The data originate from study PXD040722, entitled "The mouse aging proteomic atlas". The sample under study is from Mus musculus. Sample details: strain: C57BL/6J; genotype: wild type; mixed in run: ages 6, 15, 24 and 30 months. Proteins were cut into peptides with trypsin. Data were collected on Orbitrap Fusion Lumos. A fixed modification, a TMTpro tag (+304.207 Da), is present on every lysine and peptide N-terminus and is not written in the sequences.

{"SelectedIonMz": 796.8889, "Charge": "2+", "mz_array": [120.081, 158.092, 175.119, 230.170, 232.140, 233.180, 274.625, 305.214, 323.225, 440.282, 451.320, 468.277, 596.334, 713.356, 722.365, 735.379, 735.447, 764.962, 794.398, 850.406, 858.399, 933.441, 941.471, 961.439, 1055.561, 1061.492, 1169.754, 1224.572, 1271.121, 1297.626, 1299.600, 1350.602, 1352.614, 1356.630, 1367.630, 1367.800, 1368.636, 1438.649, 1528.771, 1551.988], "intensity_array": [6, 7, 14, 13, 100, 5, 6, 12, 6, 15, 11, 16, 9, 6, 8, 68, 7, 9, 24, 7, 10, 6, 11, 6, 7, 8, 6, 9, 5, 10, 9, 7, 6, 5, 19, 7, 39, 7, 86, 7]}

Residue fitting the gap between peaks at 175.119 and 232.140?
The gap amounts to 57.021; the matching residue is glycine (G) at residue mass 57.021.

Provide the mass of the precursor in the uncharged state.
The neutral mass is 1591.763 Da, from (m/z − 1.00728) × 2.

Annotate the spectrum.
y1 +R: 175.119
y2 +G: 232.140
y6: 735.379
y7 +D: 850.406
b1 +Y: 468.277
b2 +Q: 596.334
b4 +M[+15.9949]D: 858.399
y1-NH3: 158.092
y8-CH4SO: 933.441
b4-CH4SO: 794.398
b5-CH4SO: 941.471
a1: 440.282
imm. F: 120.081
whole tag: 305.214

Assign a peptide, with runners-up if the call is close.
- YQM[+15.9949]DFLQDGR (0.99)

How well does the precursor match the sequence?
Theoretical m/z = 796.8885, thus error = +0.4 ppm.

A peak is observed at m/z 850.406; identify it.
m/z 850.406 corresponds to y7, i.e. the last 7 residues (DFLQDGR), charge 1+.